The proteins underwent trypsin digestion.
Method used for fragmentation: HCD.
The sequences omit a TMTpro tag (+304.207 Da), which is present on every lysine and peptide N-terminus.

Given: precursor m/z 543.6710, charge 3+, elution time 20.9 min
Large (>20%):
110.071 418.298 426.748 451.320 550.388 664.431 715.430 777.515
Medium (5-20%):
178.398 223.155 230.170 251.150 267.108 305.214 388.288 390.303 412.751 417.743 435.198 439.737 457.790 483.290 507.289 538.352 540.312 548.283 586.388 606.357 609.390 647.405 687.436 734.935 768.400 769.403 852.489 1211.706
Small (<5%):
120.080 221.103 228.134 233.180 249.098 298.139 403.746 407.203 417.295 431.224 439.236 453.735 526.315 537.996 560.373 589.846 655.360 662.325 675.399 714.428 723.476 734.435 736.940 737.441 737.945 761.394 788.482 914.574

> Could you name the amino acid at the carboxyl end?
K = lysine.

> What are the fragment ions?
110.071 (Imm-H), 223.155 (internal HL-CO), 228.134 (internal LN), 249.098 (internal EH-H2O), 251.150 (internal HL), 267.108 (internal EH), 298.139 (internal PAE), 305.214 (tag ion), 390.303 (a1), 417.743 (b5-H2O^2), 418.298 (b1), 426.748 (b5^2), 435.198 (internal PAEH), 451.320 (y1), 457.790 (y5^2), 483.290 (b6^2), 537.996 (precursor-NH3^3), 540.312 (b7^2), 548.283 (internal PAEHL), 550.388 (y2), 586.388 (b3), 589.846 (b8^2), 606.357 (y8^2), 647.405 (y3-NH3), 662.325 (internal PAEHLN), 664.431 (y3), 687.436 (a4), 715.430 (b4), 777.515 (y4), 852.489 (b5), 914.574 (y5), 1211.706 (y8)

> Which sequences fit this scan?
IPAEHLNVK (prob. 99%)

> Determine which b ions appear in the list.
b1, b3, b4, b5, b6, b7 and b8.